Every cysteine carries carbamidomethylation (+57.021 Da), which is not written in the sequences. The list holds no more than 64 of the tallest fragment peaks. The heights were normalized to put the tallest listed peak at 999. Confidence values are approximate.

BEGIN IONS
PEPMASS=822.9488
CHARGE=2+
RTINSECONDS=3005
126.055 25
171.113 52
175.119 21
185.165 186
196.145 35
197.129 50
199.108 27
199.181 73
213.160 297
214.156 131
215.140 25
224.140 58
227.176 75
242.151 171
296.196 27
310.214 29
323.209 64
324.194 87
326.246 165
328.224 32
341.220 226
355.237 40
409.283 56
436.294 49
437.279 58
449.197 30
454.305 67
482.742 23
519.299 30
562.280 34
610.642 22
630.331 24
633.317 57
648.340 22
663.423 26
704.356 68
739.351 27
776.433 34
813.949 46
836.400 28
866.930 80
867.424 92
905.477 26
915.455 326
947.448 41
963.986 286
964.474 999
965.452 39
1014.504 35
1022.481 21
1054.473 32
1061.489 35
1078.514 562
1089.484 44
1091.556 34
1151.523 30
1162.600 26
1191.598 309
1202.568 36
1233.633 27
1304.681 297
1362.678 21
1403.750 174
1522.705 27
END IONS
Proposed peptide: QLVLLNPYAALCNR
Match confidence: very high
Precursor error: +0.8 ppm
Matched intensity: 63%
Bonds covered: 11 of 13
Protein: Tetratricopeptide repeat protein 36 (Ttc36, Q8VBW8)
Protein positions: 157-170
Neutral mass: 1643.883 Da
Matched peaks: y1 = 175.119, LL-28 internal = 199.181, a2 = 214.156, b2-18 = 224.140, LL internal = 227.176, b2 = 242.151, b3-18 = 323.209, b3-17 = 324.194, b3 = 341.220, b4-18 = 436.294, b4-17 = 437.279, y3 = 449.197, b4 = 454.305, y8^2 = 482.742, y4 = 562.280, y5 = 633.317, b6-18 = 663.423, y6 = 704.356, parent-18^2 = 813.949, y7 = 867.424, y8-17 = 947.448, y8 = 964.474, y9-17 = 1061.489, y9 = 1078.514, y10 = 1191.598, y11 = 1304.681, y12 = 1403.750
Looks chimeric with: VILITPPPLCEAAWEKECVLK, charge 3, m/z 822.78; its peaks: b2 = 213.160, b3 = 326.246, y4 = 519.299, y5 = 648.340, y6 = 776.433, y7 = 905.477, y8 = 1091.556, y9 = 1162.600, y10 = 1233.633, y11 = 1362.678, y12 = 1522.705

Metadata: The sample analysed here came from Mus musculus. The study asks how amino acids regulate ammonia removal and shows that SIRT4 removes lysine carbamylation from ornithine transcarbamylase (OTC K307) to inactivate it. These two runs are carbamyl-lysine-enriched peptide analyses of mouse liver, used to screen for carbamylated proteins. Peptides were generated by digestion with trypsin. Instrument: Orbitrap Fusion Lumos, HCD.